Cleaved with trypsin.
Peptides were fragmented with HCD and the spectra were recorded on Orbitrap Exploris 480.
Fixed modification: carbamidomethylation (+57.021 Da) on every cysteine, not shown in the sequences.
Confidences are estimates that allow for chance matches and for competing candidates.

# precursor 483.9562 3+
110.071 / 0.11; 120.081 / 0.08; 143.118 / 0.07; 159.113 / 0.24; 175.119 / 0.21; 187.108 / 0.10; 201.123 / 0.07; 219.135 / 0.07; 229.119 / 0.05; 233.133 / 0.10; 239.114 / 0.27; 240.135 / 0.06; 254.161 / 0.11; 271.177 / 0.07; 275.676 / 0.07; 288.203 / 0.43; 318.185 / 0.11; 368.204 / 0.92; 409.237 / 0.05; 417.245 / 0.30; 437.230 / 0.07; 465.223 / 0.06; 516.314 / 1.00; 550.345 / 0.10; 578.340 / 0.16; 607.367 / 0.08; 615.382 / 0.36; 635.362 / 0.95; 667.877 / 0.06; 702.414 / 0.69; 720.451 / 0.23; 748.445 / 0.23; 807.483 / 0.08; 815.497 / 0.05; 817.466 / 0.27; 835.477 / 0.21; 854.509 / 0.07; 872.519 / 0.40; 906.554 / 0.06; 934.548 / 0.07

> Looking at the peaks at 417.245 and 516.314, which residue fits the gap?
Difference 99.069, in line with valine (V) (residue mass 99.068).

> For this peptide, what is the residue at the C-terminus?
Arginine, symbol R.

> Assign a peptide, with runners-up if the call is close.
#1 RPNPLGLSVVELR (99%)

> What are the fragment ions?
175.119: y(1)
288.203: y(2)
417.245: y(3)
516.314: y(4)
615.382: y(5)
702.414: y(6)
815.497: y(7)
872.519: y(8)
254.161: b(2)
368.204: b(3)
233.133: b(4) 2+
578.340: b(5)
635.362: b(6)
318.185: b(6) 2+
748.445: b(7)
835.477: b(8)
934.548: b(9)
271.177: y(2)-NH3
854.509: y(8)-H2O
817.466: b(8)-H2O
409.237: b(8)-H2O 2+
550.345: a(5)
607.367: a(6)
720.451: a(7)
807.483: a(8)
906.554: a(9)
159.113: int SV-CO
187.108: int SV
201.123: int LS
229.119: int VE

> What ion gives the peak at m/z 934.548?
The peak at m/z 934.548 is b(9): the first 9 residues (RPNPLGLSV), charge 1+.

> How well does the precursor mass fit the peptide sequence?
The theoretical m/z is 483.9561, which gives an error of +0.3 ppm.

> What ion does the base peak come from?
The peak at m/z 516.314 comes from y(4), that is, the last 4 residues (VELR), charge 1+.

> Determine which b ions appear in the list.
b2, b3, b4, b5, b6, b7, b8 and b9.